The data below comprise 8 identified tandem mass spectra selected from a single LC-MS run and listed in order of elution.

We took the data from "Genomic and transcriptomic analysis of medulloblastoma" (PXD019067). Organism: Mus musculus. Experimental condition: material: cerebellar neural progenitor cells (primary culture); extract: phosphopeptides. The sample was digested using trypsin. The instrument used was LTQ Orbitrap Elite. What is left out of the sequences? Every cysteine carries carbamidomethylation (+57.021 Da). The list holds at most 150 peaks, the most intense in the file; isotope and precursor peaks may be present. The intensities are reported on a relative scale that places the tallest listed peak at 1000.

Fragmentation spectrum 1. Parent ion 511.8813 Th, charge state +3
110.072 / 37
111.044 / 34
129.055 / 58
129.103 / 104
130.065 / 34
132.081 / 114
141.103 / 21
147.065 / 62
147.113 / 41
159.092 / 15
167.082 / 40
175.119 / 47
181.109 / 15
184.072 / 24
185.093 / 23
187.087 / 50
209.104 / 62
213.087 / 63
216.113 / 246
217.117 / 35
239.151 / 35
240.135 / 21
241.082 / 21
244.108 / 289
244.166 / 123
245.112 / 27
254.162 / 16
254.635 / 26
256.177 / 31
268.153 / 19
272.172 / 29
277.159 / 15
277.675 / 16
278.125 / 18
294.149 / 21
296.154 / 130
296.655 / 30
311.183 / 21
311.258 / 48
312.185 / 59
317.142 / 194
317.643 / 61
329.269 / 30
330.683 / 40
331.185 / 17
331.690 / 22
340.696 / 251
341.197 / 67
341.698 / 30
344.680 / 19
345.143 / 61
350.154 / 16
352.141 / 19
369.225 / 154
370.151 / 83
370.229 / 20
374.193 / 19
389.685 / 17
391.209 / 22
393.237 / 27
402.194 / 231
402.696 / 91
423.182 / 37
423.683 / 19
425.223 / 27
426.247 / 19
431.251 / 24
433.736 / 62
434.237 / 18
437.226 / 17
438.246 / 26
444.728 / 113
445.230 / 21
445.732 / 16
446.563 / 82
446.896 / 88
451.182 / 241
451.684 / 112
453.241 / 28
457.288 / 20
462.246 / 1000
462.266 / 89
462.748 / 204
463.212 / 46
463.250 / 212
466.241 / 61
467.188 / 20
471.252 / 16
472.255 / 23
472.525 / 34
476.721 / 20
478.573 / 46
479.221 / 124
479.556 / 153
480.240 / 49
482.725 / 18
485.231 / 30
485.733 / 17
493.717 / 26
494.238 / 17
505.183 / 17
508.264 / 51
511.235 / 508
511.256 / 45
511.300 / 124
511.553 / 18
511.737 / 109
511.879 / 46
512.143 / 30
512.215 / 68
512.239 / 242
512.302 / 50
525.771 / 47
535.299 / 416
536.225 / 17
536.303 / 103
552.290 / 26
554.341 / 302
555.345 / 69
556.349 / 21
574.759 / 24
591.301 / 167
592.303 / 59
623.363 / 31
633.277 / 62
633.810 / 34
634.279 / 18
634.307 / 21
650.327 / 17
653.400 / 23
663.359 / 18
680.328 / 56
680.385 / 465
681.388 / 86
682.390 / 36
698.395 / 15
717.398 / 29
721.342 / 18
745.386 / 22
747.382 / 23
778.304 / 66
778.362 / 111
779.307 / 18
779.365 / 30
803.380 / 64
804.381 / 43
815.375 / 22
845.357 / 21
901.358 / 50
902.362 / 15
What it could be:
1. VRHDT(ph)PDPS(ph)PPR	99%
Fragment annotation:
535.299	y5-H3PO4
451.182	b7^2+
402.194	b7-H3PO4^2+
317.142	y5^2+
591.301	b5-H3PO4
369.225	y3
479.556	precursor-H3PO4^3+ isotope
296.154	b5-H3PO4^2+
479.221	precursor-H3PO4^3+
451.684	b7^2+ isotope
536.303	y5-H3PO4 isotope
402.696	b7-H3PO4^2+ isotope
512.215	precursor^3+ isotope
803.380	b7-H3PO4
633.277	y5
317.643	y5^2+ isotope
345.143	b5^2+
592.303	b5-H3PO4 isotope
508.264	b4
901.358	b7
175.119	y1
511.879	precursor^3+
804.381	b7-H3PO4 isotope
423.182	y7^2+
110.072	immonium H
239.151	b2-NH3
256.177	b2
296.655	b5-H3PO4^2+ isotope
272.172	y2
393.237	b3
438.246	y4-H3PO4
254.635	b4^2+
747.382	y7-H3PO4
845.357	y7
370.229	y3 isotope
268.153	y5-H3PO4^2+
374.193	y7-H3PO4^2+
423.683	y7^2+ isotope
344.680	b6-H3PO4^2+
634.279	y5 isotope
650.327	y6-H3PO4
536.225	y4
254.162	y2-H2O
902.362	b7 isotope

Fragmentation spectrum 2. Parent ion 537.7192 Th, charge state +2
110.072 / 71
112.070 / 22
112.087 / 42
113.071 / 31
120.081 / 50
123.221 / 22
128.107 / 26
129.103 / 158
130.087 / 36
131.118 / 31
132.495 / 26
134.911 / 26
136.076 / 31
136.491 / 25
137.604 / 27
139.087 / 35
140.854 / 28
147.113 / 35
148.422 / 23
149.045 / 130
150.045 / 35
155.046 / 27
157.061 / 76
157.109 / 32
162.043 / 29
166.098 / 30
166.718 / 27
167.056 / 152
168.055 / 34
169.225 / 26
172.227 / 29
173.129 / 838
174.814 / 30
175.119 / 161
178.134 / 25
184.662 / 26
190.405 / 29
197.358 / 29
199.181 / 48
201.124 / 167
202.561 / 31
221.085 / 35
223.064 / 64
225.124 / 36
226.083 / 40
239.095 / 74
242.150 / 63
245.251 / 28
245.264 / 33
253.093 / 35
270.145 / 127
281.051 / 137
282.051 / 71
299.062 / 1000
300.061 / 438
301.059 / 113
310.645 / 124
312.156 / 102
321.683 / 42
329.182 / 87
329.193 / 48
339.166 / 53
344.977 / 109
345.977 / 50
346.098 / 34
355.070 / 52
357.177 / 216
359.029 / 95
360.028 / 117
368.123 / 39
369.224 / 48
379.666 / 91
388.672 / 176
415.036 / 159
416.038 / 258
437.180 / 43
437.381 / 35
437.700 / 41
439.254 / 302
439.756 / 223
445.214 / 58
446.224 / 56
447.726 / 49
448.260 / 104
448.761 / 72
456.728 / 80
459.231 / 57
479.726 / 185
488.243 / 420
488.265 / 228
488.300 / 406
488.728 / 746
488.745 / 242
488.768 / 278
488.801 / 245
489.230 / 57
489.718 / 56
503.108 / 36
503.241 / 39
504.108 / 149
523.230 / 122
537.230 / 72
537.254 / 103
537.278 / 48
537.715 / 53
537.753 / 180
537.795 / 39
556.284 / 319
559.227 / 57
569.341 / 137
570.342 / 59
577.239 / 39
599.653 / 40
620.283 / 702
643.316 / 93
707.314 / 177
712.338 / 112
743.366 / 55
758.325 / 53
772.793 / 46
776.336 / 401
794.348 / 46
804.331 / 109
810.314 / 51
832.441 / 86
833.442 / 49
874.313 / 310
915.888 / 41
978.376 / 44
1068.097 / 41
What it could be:
1. SIS(ph)SPSM(ox)NR	99%
Fragment annotation:
173.129	a2
488.728	precursor-H3PO4^2+
620.283	y5
776.336	y7-H3PO4
556.284	y5-CH4SO
874.313	y7
357.177	b4-H3PO4
707.314	y6
388.672	y7-H3PO4^2+
201.124	b2
175.119	y1
270.145	b3-H3PO4
310.645	y5^2+
523.230	y4
643.316	y6-CH4SO
445.214	y8-H3PO4^2+
459.231	y4-CH4SO
537.715	precursor^2+
810.314	y7-CH4SO
112.087	immonium R-NH3
368.123	b3
157.109	y1-H2O

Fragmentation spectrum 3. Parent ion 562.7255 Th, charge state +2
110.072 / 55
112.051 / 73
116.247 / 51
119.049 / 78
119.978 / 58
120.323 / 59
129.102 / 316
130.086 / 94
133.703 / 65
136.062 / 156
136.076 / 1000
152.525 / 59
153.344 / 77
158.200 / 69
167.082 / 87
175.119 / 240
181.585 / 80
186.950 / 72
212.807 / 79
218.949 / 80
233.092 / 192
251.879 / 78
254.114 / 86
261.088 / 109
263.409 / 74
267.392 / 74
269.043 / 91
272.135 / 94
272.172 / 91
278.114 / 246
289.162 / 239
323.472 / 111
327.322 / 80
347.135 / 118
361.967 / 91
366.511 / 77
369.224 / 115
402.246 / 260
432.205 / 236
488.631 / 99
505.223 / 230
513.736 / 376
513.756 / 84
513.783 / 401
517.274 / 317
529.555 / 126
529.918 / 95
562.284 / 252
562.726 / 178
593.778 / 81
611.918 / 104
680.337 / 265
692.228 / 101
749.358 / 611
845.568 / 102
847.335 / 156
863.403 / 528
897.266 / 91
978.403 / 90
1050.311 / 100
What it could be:
1. YNS(ph)YDINR	99%
Fragment annotation:
136.076	immonium Y
749.358	y6-H3PO4
863.403	y7-H3PO4
513.736	precursor-H3PO4^2+
517.274	y4
680.337	y5
402.246	y3
278.114	b2
175.119	y1
289.162	y2
432.205	y7-H3PO4^2+
562.726	precursor^2+
847.335	y6
347.135	b3-H3PO4
261.088	b2-NH3
272.135	y2-NH3

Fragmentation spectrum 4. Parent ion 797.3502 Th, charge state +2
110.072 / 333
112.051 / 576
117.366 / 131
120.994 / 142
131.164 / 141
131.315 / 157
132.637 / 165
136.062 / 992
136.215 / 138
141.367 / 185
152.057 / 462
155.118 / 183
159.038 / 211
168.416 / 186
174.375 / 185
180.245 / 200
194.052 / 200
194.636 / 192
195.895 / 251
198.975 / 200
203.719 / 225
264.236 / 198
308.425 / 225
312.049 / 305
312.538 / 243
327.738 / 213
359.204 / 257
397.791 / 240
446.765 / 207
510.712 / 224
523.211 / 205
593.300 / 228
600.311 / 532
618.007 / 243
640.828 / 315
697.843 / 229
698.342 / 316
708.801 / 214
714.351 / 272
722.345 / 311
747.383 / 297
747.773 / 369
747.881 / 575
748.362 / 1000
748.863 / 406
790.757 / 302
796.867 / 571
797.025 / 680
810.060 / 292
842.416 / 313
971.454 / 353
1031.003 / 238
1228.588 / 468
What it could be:
1. S(ph)PTGSLEQNPEQAR	90%
Fragment annotation:
748.362	precursor-H3PO4^2+
600.311	y5
1228.588	y11
748.863	precursor-H3PO4^2+ isotope
971.454	y8
842.416	y7
714.351	y6

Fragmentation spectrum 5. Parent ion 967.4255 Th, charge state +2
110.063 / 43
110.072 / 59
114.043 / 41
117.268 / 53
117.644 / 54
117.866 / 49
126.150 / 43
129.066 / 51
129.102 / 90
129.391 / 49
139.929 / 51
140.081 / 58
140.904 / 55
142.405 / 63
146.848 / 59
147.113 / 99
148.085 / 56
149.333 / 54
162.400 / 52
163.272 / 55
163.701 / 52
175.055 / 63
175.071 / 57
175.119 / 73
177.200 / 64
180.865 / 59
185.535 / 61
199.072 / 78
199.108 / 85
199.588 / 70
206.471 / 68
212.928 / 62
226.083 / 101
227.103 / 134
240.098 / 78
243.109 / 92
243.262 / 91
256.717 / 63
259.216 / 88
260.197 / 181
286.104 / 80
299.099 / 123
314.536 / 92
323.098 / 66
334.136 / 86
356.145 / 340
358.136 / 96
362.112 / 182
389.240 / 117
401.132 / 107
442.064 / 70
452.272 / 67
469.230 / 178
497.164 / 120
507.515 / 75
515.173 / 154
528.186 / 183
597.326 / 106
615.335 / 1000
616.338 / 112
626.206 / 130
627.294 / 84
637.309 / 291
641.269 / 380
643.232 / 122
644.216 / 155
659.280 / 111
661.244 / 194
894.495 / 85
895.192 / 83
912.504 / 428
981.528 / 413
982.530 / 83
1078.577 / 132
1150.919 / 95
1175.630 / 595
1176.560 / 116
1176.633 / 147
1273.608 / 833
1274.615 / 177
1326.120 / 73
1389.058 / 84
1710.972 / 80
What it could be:
1. ESSDNQPPS(ph)PSLPEELK	98%
Fragment annotation:
615.335	y5
1273.608	y11
1175.630	y11-H3PO4
912.504	y8
981.528	y9-H3PO4
356.145	PEE internal
637.309	y11^2+
661.244	b6
362.112	PPS(ph) internal
260.197	y2
469.230	LPEE internal
1274.615	y11 isotope
644.216	b6-NH3
515.173	b5-H2O
1176.633	y11-H3PO4 isotope
227.103	PE internal
1078.577	y10-H3PO4
643.232	b6-H2O
389.240	y3
1176.560	y10
616.338	y5 isotope
659.280	PPS(ph)PSL internal
401.132	b4-H2O
597.326	y5-H2O
147.113	y1
358.136	DNQ internal
243.109	NQ internal
129.102	y1-H2O
199.108	PE-CO internal
894.495	y8-H2O
982.530	y9-H3PO4 isotope
286.104	b3-H2O
199.072	b2-H2O
175.071	SS internal

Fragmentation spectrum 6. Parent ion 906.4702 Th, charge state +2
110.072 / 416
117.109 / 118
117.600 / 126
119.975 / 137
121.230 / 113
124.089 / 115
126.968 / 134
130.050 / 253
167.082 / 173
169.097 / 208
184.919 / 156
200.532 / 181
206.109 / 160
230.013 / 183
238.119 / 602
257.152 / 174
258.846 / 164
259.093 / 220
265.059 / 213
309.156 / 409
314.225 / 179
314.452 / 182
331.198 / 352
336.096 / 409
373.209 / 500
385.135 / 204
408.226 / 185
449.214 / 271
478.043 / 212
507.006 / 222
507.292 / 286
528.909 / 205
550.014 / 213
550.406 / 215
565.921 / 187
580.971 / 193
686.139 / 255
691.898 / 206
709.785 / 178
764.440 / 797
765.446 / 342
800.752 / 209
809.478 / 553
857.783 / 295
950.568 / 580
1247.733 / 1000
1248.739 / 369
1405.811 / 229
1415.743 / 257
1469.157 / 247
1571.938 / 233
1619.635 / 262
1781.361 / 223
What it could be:
1. S(ph)PAASAPSLPPAAAVLPSK	90%
Fragment annotation:
1247.733	y13
238.119	b3-H3PO4
950.568	y10
309.156	b4-H3PO4
336.096	b3
1248.739	y13 isotope
331.198	y3
507.292	PPAAAV internal
1405.811	y15
265.059	b2
408.226	PPAAA internal
167.082	b2-H3PO4

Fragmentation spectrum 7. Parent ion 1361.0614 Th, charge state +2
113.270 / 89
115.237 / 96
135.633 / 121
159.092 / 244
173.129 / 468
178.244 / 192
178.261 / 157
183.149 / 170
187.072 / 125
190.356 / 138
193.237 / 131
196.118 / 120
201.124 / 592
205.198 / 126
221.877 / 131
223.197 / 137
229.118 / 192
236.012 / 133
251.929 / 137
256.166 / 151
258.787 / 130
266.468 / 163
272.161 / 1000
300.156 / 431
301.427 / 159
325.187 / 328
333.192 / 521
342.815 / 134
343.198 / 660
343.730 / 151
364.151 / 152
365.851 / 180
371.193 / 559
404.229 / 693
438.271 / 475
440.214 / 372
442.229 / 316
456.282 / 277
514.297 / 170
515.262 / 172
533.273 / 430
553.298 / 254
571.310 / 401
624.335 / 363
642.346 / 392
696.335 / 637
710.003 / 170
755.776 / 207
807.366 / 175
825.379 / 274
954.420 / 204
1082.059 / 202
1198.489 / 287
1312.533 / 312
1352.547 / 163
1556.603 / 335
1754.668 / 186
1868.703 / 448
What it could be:
1. SLAALDALNT(ph)DDENDEEEYEAWK	99%
Fragment annotation:
272.161	b3
404.229	y3
343.198	b4
696.335	y5
201.124	b2
371.193	AALD internal
333.192	y2
438.271	b5-H2O
173.129	a2
1868.703	y15-H3PO4
300.156	ALD internal
533.273	y4
571.310	b6
642.346	b7
624.335	b7-H2O
1556.603	y12
325.187	b4-H2O
1312.533	y10
1198.489	y9
456.282	b5
825.379	y6
553.298	b6-H2O
159.092	immonium W
954.420	y7
229.118	LD internal
1754.668	y14-H3PO4
807.366	y6-H2O
515.262	y4-H2O
1352.547	precursor-NH3^2+
364.151	YEA internal
256.166	LAA internal
187.072	DA internal

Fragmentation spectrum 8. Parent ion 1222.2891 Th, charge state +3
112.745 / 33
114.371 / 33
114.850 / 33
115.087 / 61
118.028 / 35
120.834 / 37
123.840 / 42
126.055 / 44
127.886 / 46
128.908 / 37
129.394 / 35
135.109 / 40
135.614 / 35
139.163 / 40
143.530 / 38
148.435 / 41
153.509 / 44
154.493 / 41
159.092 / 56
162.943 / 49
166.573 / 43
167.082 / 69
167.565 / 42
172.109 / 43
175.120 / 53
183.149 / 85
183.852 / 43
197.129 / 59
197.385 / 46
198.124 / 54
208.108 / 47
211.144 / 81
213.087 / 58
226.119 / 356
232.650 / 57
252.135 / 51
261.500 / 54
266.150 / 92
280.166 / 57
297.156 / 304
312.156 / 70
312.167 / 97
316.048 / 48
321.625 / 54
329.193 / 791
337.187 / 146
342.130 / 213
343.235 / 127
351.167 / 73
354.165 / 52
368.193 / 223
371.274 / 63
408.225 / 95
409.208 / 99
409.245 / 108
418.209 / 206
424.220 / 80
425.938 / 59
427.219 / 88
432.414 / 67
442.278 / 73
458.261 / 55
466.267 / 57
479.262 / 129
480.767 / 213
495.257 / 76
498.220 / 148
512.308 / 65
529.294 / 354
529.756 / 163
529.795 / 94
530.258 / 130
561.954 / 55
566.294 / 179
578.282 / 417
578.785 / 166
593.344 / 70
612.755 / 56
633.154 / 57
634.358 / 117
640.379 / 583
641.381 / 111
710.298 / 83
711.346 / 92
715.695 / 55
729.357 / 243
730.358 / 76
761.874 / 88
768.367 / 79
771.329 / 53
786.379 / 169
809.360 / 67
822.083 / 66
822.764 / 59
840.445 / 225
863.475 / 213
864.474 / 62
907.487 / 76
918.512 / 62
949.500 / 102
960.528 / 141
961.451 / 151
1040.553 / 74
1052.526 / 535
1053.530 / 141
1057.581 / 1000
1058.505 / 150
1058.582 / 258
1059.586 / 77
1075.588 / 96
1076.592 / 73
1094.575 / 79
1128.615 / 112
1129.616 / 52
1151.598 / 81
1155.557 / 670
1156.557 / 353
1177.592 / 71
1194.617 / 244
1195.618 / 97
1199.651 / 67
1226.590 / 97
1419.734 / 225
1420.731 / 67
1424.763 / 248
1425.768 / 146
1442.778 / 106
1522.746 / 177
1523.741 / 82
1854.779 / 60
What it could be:
1. SPPAAAAYGPPLTPQPSPLSELPQAAPPPGS(ph)PTLPGR	90%
Fragment annotation:
1057.581	y11-H3PO4
329.193	y3
1155.557	y11
640.379	y6
578.282	y11^2+
226.119	PQ internal
529.294	y11-H3PO4^2+
1156.557	y11 isotope
297.156	PQA internal
1058.582	y11-H3PO4 isotope
1424.763	y15-H3PO4
1194.617	b13
729.357	b8
1419.734	b15
368.193	PQAA internal
480.767	y10-H3PO4^2+
863.475	y9-H3PO4
566.294	b7
1522.746	y15
786.379	b9
578.785	y11^2+ isotope
529.756	y10^2+
961.451	y9
1058.505	y10
1425.768	y15-H3PO4 isotope
337.187	PPAA internal
960.528	y10-H3PO4
530.258	y10^2+ isotope
479.262	PPAAAA internal
634.358	PPLTPQ internal
1128.615	y12-H3PO4
641.381	y6 isotope
409.245	PPLT internal
312.167	y3-NH3
1226.590	y12
1195.618	b13 isotope
408.225	PPAAA internal
529.795	y11-H3PO4^2+ isotope
711.346	b8-H2O
266.150	PPA internal
761.874	y15^2+
427.219	PLSE internal
183.149	PL-CO internal
1523.741	y15 isotope
211.144	PL internal
424.220	b5
768.367	b9-H2O
1059.586	y11-H3PO4 2nd isotope
730.358	b8 isotope
495.257	b6
442.278	y4
167.082	b2-H2O
1199.651	y13-H3PO4
1420.731	b15 isotope
864.474	y9-H3PO4 isotope
466.267	PTLPG internal
198.124	PQ-CO internal
175.120	y1
1129.616	y12-H3PO4 isotope
252.135	GPP internal